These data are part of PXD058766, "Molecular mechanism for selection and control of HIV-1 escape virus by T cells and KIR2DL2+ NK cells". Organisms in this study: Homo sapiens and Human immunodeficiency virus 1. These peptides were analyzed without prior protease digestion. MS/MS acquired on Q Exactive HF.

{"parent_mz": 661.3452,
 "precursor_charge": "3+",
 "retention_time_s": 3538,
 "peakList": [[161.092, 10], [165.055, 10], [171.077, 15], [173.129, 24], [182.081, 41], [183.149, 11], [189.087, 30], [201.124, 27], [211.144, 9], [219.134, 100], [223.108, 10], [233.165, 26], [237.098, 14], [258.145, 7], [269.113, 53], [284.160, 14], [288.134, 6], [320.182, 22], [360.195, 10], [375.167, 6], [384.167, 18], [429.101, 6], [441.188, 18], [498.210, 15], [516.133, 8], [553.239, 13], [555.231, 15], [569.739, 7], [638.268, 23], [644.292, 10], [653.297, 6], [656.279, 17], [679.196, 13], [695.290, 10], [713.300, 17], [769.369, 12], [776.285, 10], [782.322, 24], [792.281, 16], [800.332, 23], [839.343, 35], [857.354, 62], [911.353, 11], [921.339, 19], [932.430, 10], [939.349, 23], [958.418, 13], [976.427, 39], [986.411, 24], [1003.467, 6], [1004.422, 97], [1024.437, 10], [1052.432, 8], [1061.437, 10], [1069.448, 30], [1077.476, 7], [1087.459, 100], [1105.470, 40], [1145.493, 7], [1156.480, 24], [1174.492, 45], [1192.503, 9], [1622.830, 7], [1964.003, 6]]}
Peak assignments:
* 360.195 = y3
* 769.369 = y7
* 932.430 = y8
* 1003.467 = y9
* 1622.830 = b14
* 201.124 = a2
Suggested sequence: EVFKYLAKAYASNHPIM
Estimated confidence: probable
PTMs: none
Elemental formula: C93H140N22O24S
Intensity explained: 5%
Source protein: Carboxypeptidase D (CPD, O75976)
Residues: 286-302
Taxon: Homo sapiens
Measured neutral mass: 1981.014 Da